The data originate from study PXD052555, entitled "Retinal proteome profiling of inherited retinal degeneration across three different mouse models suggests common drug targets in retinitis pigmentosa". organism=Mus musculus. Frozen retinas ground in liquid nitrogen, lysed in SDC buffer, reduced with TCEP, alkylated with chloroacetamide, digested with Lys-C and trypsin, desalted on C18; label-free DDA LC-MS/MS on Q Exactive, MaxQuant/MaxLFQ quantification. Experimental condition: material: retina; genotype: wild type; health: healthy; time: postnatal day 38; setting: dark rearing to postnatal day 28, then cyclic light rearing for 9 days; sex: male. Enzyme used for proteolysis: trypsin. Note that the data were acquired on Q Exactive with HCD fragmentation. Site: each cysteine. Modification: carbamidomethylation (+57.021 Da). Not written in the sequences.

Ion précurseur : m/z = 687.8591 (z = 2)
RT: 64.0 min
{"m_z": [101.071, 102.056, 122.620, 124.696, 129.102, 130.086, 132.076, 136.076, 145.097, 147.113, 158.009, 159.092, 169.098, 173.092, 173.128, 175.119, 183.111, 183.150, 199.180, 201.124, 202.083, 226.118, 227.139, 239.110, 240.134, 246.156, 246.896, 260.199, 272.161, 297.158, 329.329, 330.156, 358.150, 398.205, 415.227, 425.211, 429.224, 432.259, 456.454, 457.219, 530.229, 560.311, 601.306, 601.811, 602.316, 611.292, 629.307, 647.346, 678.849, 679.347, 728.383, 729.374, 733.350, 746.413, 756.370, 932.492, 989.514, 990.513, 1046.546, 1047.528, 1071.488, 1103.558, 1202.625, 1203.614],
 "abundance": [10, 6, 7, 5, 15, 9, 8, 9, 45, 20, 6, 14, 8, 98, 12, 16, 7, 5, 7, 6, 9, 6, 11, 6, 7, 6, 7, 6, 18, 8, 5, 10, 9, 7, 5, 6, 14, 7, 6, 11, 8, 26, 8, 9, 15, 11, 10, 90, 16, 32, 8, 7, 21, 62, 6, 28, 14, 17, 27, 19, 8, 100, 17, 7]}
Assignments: 175.119: y1 +R; 246.156: y2 +A; 432.259: y4 +SV; 560.311: y6 +GA; 647.346: y7 +S; 746.413: y8 +V; 932.492: y9 +W; 989.514: y10 +G; 1046.546: y11 +G; 1103.558: y12 +G; 1202.625: y13 +V; 601.811: y13^2+; 173.092: b2 +TA; 272.161: b3 +V; 629.307: b7; 415.227: y4-17; 425.211: b6-18; 611.292: b7-18; 145.097: a2; 601.306: a7; 678.849: precursor-18^2+; 679.347: precursor-17^2+; 358.150: int. GGGW; 159.092: imm W; 990.513: y10 isotope
Match: TAVGGGWVSGASVAR [secure]
Modified residues: none | Formula: C59H95N19O19 | Calculated mass: 1373.7052 Da | Error: -1.1 ppm | Intensity explained: 66% | Bond coverage: 11 of 14 | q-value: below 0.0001 | Organism: Mus musculus | Neutral mass: 1373.704 Da | Residues the ladder does not order: T1-A2, G10-A11, S12-V13